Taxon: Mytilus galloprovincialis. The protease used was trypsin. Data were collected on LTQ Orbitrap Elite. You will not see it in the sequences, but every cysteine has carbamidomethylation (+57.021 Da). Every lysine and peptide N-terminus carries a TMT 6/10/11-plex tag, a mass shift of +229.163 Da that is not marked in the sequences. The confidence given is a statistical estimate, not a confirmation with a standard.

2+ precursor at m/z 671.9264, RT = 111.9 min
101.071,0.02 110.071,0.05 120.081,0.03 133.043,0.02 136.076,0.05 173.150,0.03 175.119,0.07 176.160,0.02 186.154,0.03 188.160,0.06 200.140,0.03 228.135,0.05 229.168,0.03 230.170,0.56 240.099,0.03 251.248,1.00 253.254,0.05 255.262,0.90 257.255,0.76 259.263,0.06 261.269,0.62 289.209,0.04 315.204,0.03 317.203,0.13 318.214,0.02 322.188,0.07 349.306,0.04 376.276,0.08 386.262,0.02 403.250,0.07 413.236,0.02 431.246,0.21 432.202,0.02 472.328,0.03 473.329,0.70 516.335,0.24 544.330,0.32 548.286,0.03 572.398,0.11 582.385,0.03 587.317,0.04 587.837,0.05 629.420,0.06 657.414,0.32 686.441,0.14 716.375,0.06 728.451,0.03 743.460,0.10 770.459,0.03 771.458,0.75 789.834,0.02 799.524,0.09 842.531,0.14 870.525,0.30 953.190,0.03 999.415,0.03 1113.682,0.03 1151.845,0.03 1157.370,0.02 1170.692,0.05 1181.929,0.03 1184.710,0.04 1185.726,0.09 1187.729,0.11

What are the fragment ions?
376.276 is y1, 473.329 is y2, 572.398 is y3, 686.441 is y4, 799.524 is y5, 317.203 is b1, 431.246 is b2, 544.330 is b3, 657.414 is b4, 771.458 is b5, 870.525 is b6, 413.236 is b2-H2O, 289.209 is a1, 403.250 is a2, 516.335 is a3, 629.420 is a4, 743.460 is a5, 842.531 is a6, 230.170 is whole tag

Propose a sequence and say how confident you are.
1) SNLLNVPK (confidence 99%)